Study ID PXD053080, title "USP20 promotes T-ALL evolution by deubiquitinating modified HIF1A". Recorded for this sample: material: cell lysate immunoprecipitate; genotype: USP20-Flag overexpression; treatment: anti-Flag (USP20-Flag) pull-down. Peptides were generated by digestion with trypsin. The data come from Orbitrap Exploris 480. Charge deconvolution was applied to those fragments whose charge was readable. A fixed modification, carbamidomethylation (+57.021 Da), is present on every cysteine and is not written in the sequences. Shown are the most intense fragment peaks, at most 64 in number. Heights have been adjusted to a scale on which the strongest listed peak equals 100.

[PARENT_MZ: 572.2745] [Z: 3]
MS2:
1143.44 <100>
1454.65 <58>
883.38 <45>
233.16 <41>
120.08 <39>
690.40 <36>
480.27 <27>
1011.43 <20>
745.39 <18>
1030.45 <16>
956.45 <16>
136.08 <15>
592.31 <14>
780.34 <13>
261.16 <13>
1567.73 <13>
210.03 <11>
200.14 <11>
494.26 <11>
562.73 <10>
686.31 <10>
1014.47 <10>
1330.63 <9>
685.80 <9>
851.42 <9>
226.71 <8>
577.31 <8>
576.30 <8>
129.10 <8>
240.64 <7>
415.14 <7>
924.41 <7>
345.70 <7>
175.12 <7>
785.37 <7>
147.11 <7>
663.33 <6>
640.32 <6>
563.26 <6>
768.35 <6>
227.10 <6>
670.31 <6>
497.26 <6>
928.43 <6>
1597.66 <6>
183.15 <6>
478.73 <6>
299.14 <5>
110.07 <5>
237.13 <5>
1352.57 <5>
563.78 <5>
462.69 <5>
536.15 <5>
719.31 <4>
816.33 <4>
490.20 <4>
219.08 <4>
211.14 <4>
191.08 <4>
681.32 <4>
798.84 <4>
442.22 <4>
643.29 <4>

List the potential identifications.
FLDTSHYSTAGSSSVR
Estimated confidence: 99%

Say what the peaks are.
y14 1454.65; a2 233.16; immonium F 120.08; immonium Y 136.08; y6 592.31; b2 261.16; y15 1567.73; y10 1014.47; y9 851.42; y1 175.12; y7 663.33; y13++ 670.31; immonium H 110.07; y14-NH3++ 719.31

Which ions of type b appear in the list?
b2.

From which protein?
Exocyst complex component 4 (EXOC4, Q96A65), residues 241 to 256.

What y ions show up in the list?
y1, y6, y7, y9, y10, y13, y14 and y15.

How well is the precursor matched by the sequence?
The m/z calculates to 572.2726, so the error is +3.4 ppm.